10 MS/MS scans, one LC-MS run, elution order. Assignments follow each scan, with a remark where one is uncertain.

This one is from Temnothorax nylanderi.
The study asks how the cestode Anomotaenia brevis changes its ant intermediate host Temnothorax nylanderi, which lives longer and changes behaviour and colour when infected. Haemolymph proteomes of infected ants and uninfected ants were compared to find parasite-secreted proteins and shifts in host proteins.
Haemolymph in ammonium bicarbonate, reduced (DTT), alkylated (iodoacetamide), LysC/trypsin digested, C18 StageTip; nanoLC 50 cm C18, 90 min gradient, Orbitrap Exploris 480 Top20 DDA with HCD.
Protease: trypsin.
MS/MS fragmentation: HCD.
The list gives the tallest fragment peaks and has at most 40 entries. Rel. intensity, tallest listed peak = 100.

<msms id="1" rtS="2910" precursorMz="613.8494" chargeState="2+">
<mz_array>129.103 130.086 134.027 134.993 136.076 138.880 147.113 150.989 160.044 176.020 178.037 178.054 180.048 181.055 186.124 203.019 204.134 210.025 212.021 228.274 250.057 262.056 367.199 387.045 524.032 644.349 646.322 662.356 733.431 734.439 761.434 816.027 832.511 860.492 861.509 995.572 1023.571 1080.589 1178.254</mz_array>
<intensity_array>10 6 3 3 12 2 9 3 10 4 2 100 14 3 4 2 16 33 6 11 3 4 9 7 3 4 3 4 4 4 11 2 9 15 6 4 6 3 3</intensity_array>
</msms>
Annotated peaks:
* 204.13 = y2
* 860.49 = b7
* 136.08 = imm. Y
* 761.43 = b6
* 129.10 = y1-H2O
* 367.20 = y3
* 832.51 = a7
* 147.11 = y1
* 130.09 = y1-NH3
* 1023.57 = b8
* 995.57 = y9-H2O
* 186.12 = y2-H2O
* 662.36 = b5
* 644.35 = b5-H2O
* 1080.59 = b9
Assignment: [+57.0215]-RIYATVVYGK [low]

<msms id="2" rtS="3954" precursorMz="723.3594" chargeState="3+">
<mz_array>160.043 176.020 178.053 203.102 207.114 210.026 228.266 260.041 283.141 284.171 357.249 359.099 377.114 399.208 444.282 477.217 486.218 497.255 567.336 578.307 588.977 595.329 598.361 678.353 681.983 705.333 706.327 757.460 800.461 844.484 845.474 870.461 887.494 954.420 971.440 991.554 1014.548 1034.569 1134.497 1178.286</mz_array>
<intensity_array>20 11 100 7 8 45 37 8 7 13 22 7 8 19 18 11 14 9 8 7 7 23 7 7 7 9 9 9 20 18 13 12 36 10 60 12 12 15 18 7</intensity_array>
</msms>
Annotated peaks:
* 971.44 = b8
* 887.49 = y8
* 595.33 = b5
* 357.25 = y3
* 800.46 = y7
* 399.21 = b3
* 444.28 = y4
* 1134.50 = b9
* 1034.57 = y9
* 486.22 = b8++
* 870.46 = y8-NH3
* 477.22 = b8-H2O++
* 954.42 = b8-NH3
* 377.11 = internal C[+57.0215]TD
* 567.34 = a5
* 359.10 = internal C[+57.0215]TD-H2O
* 598.36 = y5-NH3
* 578.31 = b5-NH3
Assignment: QRNPVC[+57.0215]TDYFSGQK[+43.0058]SPLK [low]

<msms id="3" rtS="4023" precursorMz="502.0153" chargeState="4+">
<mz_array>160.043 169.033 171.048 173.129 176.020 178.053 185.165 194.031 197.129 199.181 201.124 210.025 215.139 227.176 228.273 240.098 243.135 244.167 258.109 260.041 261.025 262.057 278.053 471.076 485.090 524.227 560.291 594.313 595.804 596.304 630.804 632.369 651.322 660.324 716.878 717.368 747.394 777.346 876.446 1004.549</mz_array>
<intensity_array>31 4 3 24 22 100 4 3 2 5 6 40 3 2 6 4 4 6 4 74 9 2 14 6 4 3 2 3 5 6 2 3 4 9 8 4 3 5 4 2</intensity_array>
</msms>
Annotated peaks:
* 173.13 = a2
* 660.32 = y11++
* 716.88 = y12++
* 596.30 = y10++ 13C
* 201.12 = b2
* 595.80 = y10++
* 876.45 = y7
* 651.32 = y11-H2O++
* 747.39 = y6
* 632.37 = y5
* 560.29 = y9++
* 1004.55 = y8
Assignment: SIEQILEADKEDESLRK with an M+2 precursor [very high]

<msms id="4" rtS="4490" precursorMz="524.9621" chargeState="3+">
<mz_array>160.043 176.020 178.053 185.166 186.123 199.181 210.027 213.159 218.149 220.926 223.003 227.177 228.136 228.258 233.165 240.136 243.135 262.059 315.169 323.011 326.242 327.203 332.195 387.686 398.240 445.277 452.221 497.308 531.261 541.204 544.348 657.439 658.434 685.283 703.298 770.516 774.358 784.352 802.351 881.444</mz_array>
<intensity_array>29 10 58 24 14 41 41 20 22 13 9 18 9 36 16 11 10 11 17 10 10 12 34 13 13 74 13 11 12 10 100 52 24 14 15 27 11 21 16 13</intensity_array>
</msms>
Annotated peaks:
* 544.35 = y5
* 445.28 = y4
* 657.44 = y6
* 199.18 = internal LI-CO
* 332.20 = y3
* 770.52 = y7
* 185.17 = internal VL-CO
* 218.15 = y2
* 784.35 = b8-H2O
* 213.16 = internal VL
* 227.18 = internal LI
* 315.17 = y3-NH3
* 802.35 = b8
* 703.30 = b7
* 685.28 = b7-H2O
* 398.24 = internal VLNA
* 327.20 = internal VLN
* 240.14 = b2-H2O
* 228.14 = internal LN
Assignment: EKDGESGVLIVLNAK with an M+1 precursor [very high]

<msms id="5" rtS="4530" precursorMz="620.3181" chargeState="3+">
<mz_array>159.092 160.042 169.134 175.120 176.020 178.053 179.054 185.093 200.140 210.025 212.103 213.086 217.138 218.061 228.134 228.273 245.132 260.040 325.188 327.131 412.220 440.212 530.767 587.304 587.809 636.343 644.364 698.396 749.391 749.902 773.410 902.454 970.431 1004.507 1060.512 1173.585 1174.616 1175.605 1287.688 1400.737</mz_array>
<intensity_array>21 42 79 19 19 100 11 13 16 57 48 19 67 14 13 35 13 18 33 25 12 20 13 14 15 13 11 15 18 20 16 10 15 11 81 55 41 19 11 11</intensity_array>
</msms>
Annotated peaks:
* 1060.51 = y9
* 217.14 = a2
* 1173.59 = y10
* 325.19 = internal PNI
* 327.13 = internal DPN
* 440.21 = internal DPNI
* 175.12 = y1
* 749.39 = y13++
* 773.41 = y6
* 587.81 = y10++ 13C
* 587.30 = y10++
* 245.13 = b2
* 636.34 = y5
* 530.77 = y9++
* 1400.74 = y12
* 902.45 = y7
Assignment: IMDPNIIGTEHYNIAR with an M+2 precursor [very high]

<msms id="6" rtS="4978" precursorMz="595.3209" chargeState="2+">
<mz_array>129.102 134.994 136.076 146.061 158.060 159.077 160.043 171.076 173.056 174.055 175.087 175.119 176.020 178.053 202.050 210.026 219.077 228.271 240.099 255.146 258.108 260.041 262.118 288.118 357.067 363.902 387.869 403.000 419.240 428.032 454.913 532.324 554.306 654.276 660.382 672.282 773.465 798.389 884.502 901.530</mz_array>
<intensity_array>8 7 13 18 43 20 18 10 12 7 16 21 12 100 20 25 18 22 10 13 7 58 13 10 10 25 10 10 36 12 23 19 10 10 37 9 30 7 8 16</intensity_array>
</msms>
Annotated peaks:
* 660.38 = y5
* 419.24 = y3
* 773.47 = y6
* 175.12 = y1
* 159.08 = b2
* 532.32 = y4
* 901.53 = y7
* 288.12 = b3
* 884.50 = y7-NH3
Assignment: TGEQLQLPFR with an M+1 precursor [high]

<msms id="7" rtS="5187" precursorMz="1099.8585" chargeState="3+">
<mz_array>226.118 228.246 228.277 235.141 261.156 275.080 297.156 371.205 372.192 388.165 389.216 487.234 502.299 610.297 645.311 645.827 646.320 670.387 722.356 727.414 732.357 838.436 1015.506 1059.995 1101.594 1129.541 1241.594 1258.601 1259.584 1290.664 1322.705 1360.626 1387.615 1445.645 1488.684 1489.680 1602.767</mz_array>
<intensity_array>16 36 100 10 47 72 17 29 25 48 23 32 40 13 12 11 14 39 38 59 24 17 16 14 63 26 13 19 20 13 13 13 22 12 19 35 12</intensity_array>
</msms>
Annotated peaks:
* 275.08 = b2
* 727.41 = y7
* 388.17 = b3
* 261.16 = y2
* 502.30 = y4
* 670.39 = y6
* 722.36 = b13-H2O++
* 1489.68 = y13 13C
* 487.23 = b4
* 371.21 = y3-H2O
* 1129.54 = y10
* 372.19 = y3-NH3
* 389.22 = y3
* 1387.62 = y12
* 1258.60 = y11
* 1488.68 = y13
* 838.44 = y8-NH3
* 226.12 = internal GPA
* 1015.51 = y9
* 1445.65 = b26-H2O++
* 645.31 = b11++
Assignment: NC[+57.0215]IVTKPEEFAATYALTEENC[+57.0215]QGPALQNK with an M+1 precursor [very high]
Protein: Vitellogenin-1-like (LOC112468589, A0A6J1RF71)

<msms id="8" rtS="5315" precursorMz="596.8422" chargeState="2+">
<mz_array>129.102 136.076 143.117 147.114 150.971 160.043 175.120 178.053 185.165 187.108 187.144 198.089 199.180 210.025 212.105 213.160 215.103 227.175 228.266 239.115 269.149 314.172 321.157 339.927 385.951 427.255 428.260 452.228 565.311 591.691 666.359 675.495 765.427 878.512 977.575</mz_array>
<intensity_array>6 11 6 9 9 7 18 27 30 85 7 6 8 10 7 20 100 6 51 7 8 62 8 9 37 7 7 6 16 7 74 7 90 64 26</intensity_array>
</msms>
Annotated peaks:
* 215.10 = b2
* 765.43 = y6
* 187.11 = a2
* 666.36 = y5
* 878.51 = y7
* 314.17 = b3
* 185.17 = internal VL-CO
* 977.58 = y8
* 213.16 = internal VL
* 175.12 = y1
* 565.31 = y4
* 136.08 = imm. Y
* 321.16 = y2-NH3
* 427.26 = b4
* 452.23 = y3
Assignment: DVVLVTLNYR with an M+1 precursor [very high]

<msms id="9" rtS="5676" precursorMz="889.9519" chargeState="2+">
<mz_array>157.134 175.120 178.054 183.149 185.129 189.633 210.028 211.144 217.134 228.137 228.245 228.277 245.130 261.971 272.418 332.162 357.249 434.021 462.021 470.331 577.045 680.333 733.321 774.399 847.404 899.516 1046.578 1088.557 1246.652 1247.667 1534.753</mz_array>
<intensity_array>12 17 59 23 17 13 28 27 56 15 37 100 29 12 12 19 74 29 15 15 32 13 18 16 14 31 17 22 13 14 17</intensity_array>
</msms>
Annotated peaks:
* 357.25 = y3
* 217.13 = a2
* 899.52 = y9
* 245.13 = b2
* 332.16 = b3
* 733.32 = b7
* 1534.75 = y15
* 1046.58 = y10
* 470.33 = y4
* 1246.65 = y12
Assignment: PFSNSAEFGGISDIPLK [high]
Protein: Serpin B10 (DBV15_04520, A0A4S2KG09)

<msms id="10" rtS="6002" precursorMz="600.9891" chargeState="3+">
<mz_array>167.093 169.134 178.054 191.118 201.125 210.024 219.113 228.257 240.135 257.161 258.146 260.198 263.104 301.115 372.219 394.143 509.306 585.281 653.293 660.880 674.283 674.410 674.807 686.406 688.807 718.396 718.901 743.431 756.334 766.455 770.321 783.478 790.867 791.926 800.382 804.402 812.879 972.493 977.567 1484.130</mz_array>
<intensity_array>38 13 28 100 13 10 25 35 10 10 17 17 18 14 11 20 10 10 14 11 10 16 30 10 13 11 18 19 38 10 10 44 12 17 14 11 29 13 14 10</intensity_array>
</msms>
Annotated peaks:
* 191.12 = a2
* 783.48 = y7
* 219.11 = b2
* 394.14 = internal FDM
* 718.90 = y12++ 13C
* 258.15 = y2-NH3
* 791.93 = y13++
* 977.57 = y8
* 718.40 = y12++
* 660.88 = y11++
* 257.16 = y2-H2O
* 766.46 = y7-NH3
Assignment: AFFDMIVH[+57.0215]PAVLQQK [low]